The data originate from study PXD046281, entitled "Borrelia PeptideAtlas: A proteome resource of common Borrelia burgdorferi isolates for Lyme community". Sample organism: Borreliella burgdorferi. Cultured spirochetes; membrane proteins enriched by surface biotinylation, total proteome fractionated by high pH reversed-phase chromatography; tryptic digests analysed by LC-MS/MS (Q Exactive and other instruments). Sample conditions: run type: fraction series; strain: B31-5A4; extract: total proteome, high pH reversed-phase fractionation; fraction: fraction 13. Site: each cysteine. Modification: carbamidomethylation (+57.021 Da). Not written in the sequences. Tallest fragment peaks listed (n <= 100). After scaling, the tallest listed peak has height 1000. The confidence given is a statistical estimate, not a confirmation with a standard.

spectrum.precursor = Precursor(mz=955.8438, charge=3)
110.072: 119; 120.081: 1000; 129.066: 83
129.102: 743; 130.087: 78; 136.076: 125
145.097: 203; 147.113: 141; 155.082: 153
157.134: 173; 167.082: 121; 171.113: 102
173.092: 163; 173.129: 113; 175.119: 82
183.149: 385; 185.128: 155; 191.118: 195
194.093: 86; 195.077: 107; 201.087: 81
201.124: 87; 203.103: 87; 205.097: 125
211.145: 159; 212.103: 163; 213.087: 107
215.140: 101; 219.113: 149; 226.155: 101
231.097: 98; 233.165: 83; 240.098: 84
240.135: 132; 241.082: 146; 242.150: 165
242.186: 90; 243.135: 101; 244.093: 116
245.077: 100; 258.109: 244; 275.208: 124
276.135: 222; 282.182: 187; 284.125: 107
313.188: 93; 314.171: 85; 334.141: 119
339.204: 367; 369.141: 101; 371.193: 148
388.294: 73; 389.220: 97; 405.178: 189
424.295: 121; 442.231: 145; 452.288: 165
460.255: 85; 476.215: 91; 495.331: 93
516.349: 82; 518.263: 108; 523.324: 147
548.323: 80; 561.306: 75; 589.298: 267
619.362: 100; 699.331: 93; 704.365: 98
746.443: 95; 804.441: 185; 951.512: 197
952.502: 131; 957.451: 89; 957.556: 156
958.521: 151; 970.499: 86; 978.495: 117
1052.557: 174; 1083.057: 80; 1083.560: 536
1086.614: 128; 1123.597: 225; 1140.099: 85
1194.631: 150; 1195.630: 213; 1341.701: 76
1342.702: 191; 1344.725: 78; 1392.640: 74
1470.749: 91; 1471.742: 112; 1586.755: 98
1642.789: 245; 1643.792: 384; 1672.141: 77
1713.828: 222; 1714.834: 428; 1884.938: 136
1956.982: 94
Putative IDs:
* ALFGAEIPIAGIAGDQFAATFGQACLKK: 0.90
Modified residues: only the fixed ones | Elemental formula: C131H205N33O37S | Mass error: +7.0 ppm | Backbone bonds with an ion: 15 of 27 | Stretches of unproven order: A1-L2, F3-G4, I7-Q16, G22-Q23
Interpreted peaks: 120.081 imm. F | 129.102 y1-H2O | 130.087 y1-NH3 | 147.113 y1 | 157.134 a2 | 185.128 b2 | 240.098 internal GAE-H2O | 242.150 internal IAG | 244.093 internal AGD | 258.109 internal GAE | 275.208 y2 | 276.135 internal FGA | 282.182 internal PIA | 313.188 internal AGIA | 314.171 internal AEI | 339.204 internal PIAG | 371.193 internal GAEI | 388.294 y3 | 389.220 b4 | 405.178 internal FGAE | 452.288 internal PIAGI | 460.255 b5 | 523.324 internal PIAGIA | 548.323 y4 | 561.306 a6 | 589.298 b6 | 619.362 y5 | 804.441 y7 | 951.512 y8 | 952.502 y8 13C | 1052.557 y9 | 1123.597 y10 | 1194.631 y11 | 1195.630 y11 13C | 1341.701 y12